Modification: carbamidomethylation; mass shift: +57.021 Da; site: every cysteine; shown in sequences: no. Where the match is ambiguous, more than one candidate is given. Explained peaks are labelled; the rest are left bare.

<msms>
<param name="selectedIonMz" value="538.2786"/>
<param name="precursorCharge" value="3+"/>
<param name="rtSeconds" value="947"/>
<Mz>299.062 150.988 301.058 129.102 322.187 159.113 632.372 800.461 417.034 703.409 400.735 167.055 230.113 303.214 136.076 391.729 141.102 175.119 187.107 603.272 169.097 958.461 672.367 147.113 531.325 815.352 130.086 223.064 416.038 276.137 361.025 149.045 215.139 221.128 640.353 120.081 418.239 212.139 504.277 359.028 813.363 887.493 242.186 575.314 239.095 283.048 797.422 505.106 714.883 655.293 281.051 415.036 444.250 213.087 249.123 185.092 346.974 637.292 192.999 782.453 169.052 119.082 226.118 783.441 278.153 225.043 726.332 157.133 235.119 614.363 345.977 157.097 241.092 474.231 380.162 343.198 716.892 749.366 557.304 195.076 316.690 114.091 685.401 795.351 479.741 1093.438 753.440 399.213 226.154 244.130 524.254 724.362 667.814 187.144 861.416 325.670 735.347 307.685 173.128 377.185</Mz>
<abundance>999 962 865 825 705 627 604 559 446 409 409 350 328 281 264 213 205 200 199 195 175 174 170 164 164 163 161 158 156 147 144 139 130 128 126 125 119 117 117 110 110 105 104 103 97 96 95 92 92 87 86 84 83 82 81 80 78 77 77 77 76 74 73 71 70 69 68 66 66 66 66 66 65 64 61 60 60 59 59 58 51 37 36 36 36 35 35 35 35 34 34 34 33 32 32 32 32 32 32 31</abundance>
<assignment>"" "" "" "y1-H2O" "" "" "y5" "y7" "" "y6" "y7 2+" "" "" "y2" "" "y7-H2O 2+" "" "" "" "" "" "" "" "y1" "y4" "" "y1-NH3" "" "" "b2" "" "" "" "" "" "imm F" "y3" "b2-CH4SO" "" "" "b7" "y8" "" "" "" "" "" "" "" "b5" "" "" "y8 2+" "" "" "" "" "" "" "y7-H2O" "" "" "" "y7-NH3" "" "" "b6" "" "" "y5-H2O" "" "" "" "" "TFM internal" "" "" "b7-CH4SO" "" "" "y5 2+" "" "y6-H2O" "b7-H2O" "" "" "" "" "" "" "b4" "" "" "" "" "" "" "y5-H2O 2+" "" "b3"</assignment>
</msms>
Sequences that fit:
1. M[+15.9949]KTFMASPATIDRK (confident, 99%)
PTMs: oxidation on M1; Theoretical neutral mass: 1611.8113 Da; Intensity explained: 32%; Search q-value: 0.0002; Measured neutral mass: 1611.814 Da; Order not fixed by the main ion series: M1-K2

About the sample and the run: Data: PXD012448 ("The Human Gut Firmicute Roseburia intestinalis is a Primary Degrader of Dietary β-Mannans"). The sample originates from Roseburia intestinalis L1-82. Sample details: strain: L1-82; genome: PRJNA30005; medium: YCFA with 0.5% acetylated galactoglucomannan; time: mid-exponential phase. The sample was digested using trypsin. For these measurements the instrument was Q Exactive and fragmentation was done by HCD.